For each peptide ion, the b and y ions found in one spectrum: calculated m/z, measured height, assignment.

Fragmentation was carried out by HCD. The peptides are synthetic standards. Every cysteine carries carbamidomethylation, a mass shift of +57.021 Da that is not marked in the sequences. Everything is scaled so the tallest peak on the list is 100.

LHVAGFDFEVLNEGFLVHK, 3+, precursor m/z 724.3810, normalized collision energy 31
pk 147.113 20 <y1>
pk 251.150 95 <b2>
pk 284.172 66 <y2>
pk 350.219 50 <b3>
pk 350.711 4 <y6 2+>
pk 370.690 7 <b7 2+>
pk 383.240 28 <y3>
pk 415.232 4 <y7 2+>
pk 421.256 13 <b4>
pk 444.224 9 <b8 2+>
pk 472.253 15 <y8 2+>
pk 478.277 7 <b5>
pk 496.324 15 <y4>
pk 508.745 24 <b9 2+>
pk 528.795 14 <y9 2+>
pk 558.280 11 <b10 2+>
pk 578.330 7 <y10 2+>
pk 614.822 3 <b11 2+>
pk 625.346 16 <b6>
pk 643.393 8 <y5>
pk 671.843 5 <b12 2+>
pk 700.414 59 <y6>
pk 716.385 9 <y12 2+>
pk 740.373 54 <b7>
pk 829.457 40 <y7>
pk 847.433 4 <y14 2+>
pk 875.944 6 <y15 2+>
pk 887.441 39 <b8>
pk 911.462 15 <y16 2+>
pk 943.500 89 <y8>
pk 944.486 46 <b17 2+>
pk 960.996 13 <y17 2+>
pk 1016.484 100 <b9>
pk 1056.584 60 <y9>
pk 1115.552 52 <b10>
pk 1155.652 19 <y10>
pk 1228.636 9 <b11>
pk 1284.695 7 <y11>
pk 1431.763 4 <y12>

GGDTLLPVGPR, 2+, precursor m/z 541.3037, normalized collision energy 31
pk 115.050 2 <b2>
pk 175.119 1 <y1>
pk 230.077 4 <b3>
pk 263.161 2 <y5 2+>
pk 272.172 1 <y2>
pk 319.703 1 <y6 2+>
pk 329.193 5 <y3>
pk 331.125 9 <b4>
pk 428.262 2 <y4>
pk 444.209 10 <b5>
pk 484.282 1 <y9 2+>
pk 525.314 100 <y5>
pk 557.293 4 <b6>
pk 638.398 48 <y6>
pk 751.482 18 <y7>
pk 852.530 4 <y8>
pk 967.557 1 <y9>

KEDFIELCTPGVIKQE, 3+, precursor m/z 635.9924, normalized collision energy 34
pk 148.060 36 <y1>
pk 258.145 4 <b2>
pk 276.119 17 <y2>
pk 373.172 9 <b3>
pk 381.687 6 <b6 2+>
pk 385.724 84 <y7 2+>
pk 404.214 58 <y3>
pk 436.248 6 <y8 2+>
pk 517.298 24 <y4>
pk 520.240 19 <b4>
pk 616.366 7 <y5>
pk 633.324 47 <b5>
pk 673.388 29 <y6>
pk 762.367 79 <b6>
pk 770.441 100 <y7>
pk 871.488 14 <y8>
pk 875.451 39 <b7>
pk 1035.482 10 <b8>
pk 1136.529 7 <b9>

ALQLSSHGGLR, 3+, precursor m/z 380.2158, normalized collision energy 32
pk 175.119 21 <y1>
pk 185.128 21 <b2>
pk 270.156 61 <y5 2+>
pk 288.203 2 <y2>
pk 313.672 25 <y6 2+>
pk 345.224 10 <y3>
pk 357.188 42 <y7 2+>
pk 402.246 100 <y4>
pk 413.730 23 <y8 2+>
pk 477.759 2 <y9 2+>
pk 539.305 30 <y5>
pk 626.337 32 <y6>
pk 713.369 86 <y7>
pk 826.453 15 <y8>

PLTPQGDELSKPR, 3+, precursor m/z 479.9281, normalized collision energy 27
pk 175.119 1 <y1>
pk 211.144 24 <b2>
pk 244.153 2 <y4 2+>
pk 272.172 6 <y2>
pk 300.695 4 <y5 2+>
pk 312.192 18 <b3>
pk 365.216 4 <y6 2+>
pk 400.267 3 <y3>
pk 422.730 1 <y7 2+>
pk 451.241 3 <y8 2+>
pk 487.299 15 <y4>
pk 515.270 8 <y9 2+>
pk 537.303 1 <b5>
pk 563.796 100 <y10 2+>
pk 600.383 6 <y5>
pk 614.320 74 <y11 2+>
pk 670.862 9 <y12 2+>
pk 709.352 3 <b7>
pk 729.425 4 <y6>
pk 838.394 4 <b8>
pk 844.452 2 <y7>
pk 901.474 10 <y8>
pk 1029.532 3 <y9>
pk 1126.585 1 <y10>

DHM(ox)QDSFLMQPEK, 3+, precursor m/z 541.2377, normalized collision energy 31
pk 147.113 18 <y1>
pk 253.093 8 <b2>
pk 276.155 2 <y2>
pk 322.111 5 <b5 2+>
pk 365.627 11 <b6 2+>
pk 373.208 100 <y3>
pk 400.129 8 <b3>
pk 501.267 11 <y4>
pk 528.187 11 <b4>
pk 632.307 74 <y5>
pk 643.214 18 <b5>
pk 730.246 30 <b6>
pk 745.391 49 <y6>
pk 877.315 31 <b7>
pk 892.460 13 <y7>
pk 979.492 2 <y8>
pk 990.399 12 <b8>

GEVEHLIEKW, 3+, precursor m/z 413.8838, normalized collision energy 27
pk 187.071 49 <b2>
pk 205.097 34 <y1>
pk 286.140 3 <b3>
pk 333.192 19 <y2>
pk 344.705 1 <y5 2+>
pk 413.235 72 <y6 2+>
pk 462.235 20 <y3>
pk 477.756 37 <y7 2+>
pk 518.277 6 <b9 2+>
pk 527.290 100 <y8 2+>
pk 552.241 2 <b5>
pk 575.319 22 <y4>
pk 591.811 2 <y9 2+>
pk 665.325 2 <b6>
pk 688.403 21 <y5>
pk 778.409 1 <b7>
pk 825.462 13 <y6>
pk 954.504 3 <y7>

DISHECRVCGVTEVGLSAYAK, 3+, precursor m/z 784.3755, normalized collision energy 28
pk 147.113 64 <y1>
pk 218.150 26 <y2>
pk 229.118 19 <b2>
pk 539.282 25 <y5>
pk 579.245 18 <b9 2+>
pk 657.290 65 <b11 2+>
pk 707.814 21 <b12 2+>
pk 709.388 92 <y7>
pk 727.371 23 <y14 2+>
pk 772.335 100 <b13 2+>
pk 821.869 27 <b14 2+>
pk 850.380 91 <b15 2+>
pk 885.437 28 <y16 2+>
pk 906.922 30 <b16 2+>
pk 949.959 62 <y17 2+>
pk 1018.488 28 <y18 2+>
pk 1038.547 73 <y10>
pk 1062.004 73 <y19 2+>

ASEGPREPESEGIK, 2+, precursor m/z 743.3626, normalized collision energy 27
pk 147.113 64 <y1>
pk 159.076 3 <b2>
pk 260.197 13 <y2>
pk 317.218 55 <y3>
pk 345.140 2 <b4>
pk 446.261 6 <y4>
pk 477.220 2 <b9 2+>
pk 533.293 32 <y5>
pk 598.294 6 <b6>
pk 599.807 100 <y11 2+>
pk 613.768 39 <b12 2+>
pk 664.328 9 <y12 2+>
pk 670.310 10 <b13 2+>
pk 707.844 8 <y13 2+>
pk 727.337 22 <b7>
pk 759.388 26 <y7>
pk 888.431 6 <y8>
pk 953.432 30 <b9>
pk 1040.464 10 <b10>
pk 1169.507 44 <b11>
pk 1226.528 63 <b12>
pk 1339.612 64 <b13>

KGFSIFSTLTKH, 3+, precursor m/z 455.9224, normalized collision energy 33
pk 156.077 100 <y1>
pk 186.124 4 <b2>
pk 249.655 6 <y4 2+>
pk 284.172 19 <y2>
pk 300.179 9 <y5 2+>
pk 333.192 7 <b3>
pk 340.692 1 <b6 2+>
pk 343.695 11 <y6 2+>
pk 384.208 2 <b7 2+>
pk 385.219 32 <y3>
pk 417.229 7 <y7 2+>
pk 420.224 21 <b4>
pk 473.771 1 <y8 2+>
pk 498.303 24 <y4>
pk 517.287 4 <y9 2+>
pk 533.308 72 <b5>
pk 599.351 20 <y5>
pk 619.332 3 <y11 2+>
pk 680.377 13 <b6>
pk 686.383 31 <y6>
pk 767.409 4 <b7>
pk 833.452 11 <y7>
pk 868.456 3 <b8>
pk 946.536 1 <y8>
pk 1033.568 1 <y9>

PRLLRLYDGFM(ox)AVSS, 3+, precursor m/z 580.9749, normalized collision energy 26
pk 106.050 12 <y1>
pk 193.082 37 <y2>
pk 514.306 8 <b8 2+>
pk 542.817 4 <b9 2+>
pk 616.351 31 <b10 2+>
pk 689.869 36 <b11 2+>
pk 725.387 100 <b12 2+>
pk 774.921 79 <b13 2+>
pk 818.437 12 <b14 2+>